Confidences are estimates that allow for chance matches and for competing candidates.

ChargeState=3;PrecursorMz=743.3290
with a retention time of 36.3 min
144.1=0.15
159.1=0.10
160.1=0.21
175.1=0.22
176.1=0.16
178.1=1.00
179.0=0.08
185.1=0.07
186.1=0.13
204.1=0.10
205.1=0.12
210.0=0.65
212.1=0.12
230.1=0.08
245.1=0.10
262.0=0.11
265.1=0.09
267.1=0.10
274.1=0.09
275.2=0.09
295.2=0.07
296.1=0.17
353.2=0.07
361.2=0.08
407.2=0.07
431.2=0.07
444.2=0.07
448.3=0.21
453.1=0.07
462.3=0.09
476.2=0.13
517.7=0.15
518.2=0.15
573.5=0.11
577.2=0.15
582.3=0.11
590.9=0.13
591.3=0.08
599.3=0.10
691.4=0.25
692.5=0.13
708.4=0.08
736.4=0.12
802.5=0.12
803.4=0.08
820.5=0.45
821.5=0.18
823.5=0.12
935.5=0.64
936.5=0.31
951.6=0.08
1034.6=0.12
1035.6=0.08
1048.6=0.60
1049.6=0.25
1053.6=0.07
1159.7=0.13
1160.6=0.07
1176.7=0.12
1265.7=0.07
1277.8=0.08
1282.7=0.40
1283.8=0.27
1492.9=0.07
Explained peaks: 159.1 immonium W; 175.1 y1; 205.1 b2; 361.2 y2; 431.2 y3-NH3; 444.2 b4-H2O; 448.3 y3; 462.3 b4; 476.2 b8²⁺; 577.2 y4; 590.9 b10²⁺; 599.3 b5; 691.4 y5; 692.5 y5 M+1; 708.4 a6; 736.4 b6; 802.5 y6-H2O; 820.5 y6; 821.5 y6 M+1; 823.5 b7; 935.5 y7; 936.5 y7 M+1; 951.6 b8; 1034.6 b9-H2O; 1035.6 b9-H2O M+1; 1048.6 y8; 1049.6 y8 M+1; 1176.7 y9; 1277.8 y10; 1492.9 y12
Suggested sequence: FGQEHHSQTQLDENESWR (confidence 99%)
Modifications: none | Formula: C94H134N30O34 | Precursor error: -1.2 ppm | Explained intensity: 49% | Observed mass: 2226.965 Da | Cleavage: one end was not made by the enzyme

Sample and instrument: The sample was digested using trypsin. Fragmented using HCD. Low-resolution MS/MS; allow 0.5 m/z on fragment masses.